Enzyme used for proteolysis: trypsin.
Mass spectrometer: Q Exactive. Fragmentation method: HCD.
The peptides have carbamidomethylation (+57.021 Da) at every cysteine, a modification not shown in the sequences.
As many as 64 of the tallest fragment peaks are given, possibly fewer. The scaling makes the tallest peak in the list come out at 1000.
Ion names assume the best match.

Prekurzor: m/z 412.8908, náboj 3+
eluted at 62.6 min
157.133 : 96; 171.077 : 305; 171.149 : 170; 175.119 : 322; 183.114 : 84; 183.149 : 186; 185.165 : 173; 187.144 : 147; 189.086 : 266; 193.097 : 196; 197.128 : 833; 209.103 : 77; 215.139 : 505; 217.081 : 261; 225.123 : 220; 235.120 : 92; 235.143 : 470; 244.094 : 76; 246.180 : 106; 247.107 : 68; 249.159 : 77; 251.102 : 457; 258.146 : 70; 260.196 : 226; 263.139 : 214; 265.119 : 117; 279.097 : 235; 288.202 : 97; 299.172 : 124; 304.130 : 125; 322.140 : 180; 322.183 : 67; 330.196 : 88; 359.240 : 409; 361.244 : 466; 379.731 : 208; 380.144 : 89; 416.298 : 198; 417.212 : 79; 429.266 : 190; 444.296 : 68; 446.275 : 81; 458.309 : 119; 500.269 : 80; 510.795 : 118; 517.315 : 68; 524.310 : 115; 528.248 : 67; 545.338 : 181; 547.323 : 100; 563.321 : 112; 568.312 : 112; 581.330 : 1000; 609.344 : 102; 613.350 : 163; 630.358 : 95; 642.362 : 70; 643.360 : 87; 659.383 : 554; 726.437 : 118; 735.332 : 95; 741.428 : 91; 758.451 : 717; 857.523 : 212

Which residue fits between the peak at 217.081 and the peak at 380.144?
The gap comes to 163.063. The residue that fits is tyrosine (Y), residue mass 163.063.

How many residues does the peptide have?
The peptide is 10 residues long.

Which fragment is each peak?
189.086 (a2) | 217.081 (b2) | 330.196 (y5++) | 379.731 (y6++) | 380.144 (b3) | 416.298 (y3) | 429.266 (y7++) | 510.795 (y8++) | 545.338 (y4) | 568.312 (y9++) | 642.362 (y5-NH3) | 659.383 (y5) | 741.428 (y6-NH3) | 758.451 (y6) | 857.523 (y7)

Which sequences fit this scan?
TDYVVNELRK (confidence 99%)

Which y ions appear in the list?
y3, y4, y5, y6, y7, y8 and y9.

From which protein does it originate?
AB hydrolase-1 domain-containing protein (aq_327, O66664), residues 61 to 70.